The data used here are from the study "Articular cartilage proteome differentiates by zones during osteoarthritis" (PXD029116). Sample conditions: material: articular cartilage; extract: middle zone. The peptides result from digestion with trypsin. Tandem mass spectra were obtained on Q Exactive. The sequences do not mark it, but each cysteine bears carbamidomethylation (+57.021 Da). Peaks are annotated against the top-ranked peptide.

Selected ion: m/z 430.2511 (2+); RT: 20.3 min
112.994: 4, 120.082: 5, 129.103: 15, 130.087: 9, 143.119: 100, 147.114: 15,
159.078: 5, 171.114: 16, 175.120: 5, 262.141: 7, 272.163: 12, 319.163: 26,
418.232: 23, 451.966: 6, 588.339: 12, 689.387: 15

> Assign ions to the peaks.
147.114 y1 +K | 262.141 y2 +D | 319.163 y3 +G | 418.232 y4 +V | 588.339 y6 +GI | 689.387 y7 +T | 171.114 b2 +GI | 272.163 b3 +T | 129.103 y1-H2O | 130.087 y1-NH3 | 143.119 a2 | 159.078 internal TG

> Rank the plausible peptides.
GITGIVGDK (0.99)

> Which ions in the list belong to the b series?
b2 and b3.

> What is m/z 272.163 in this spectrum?
m/z: 272.163 | Ion: b3 | Description: the first 3 residues (GIT), charge 1+

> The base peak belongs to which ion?
m/z: 143.119 | Ion: a2 | Description: the first 2 residues (GI), charge 1+, minus CO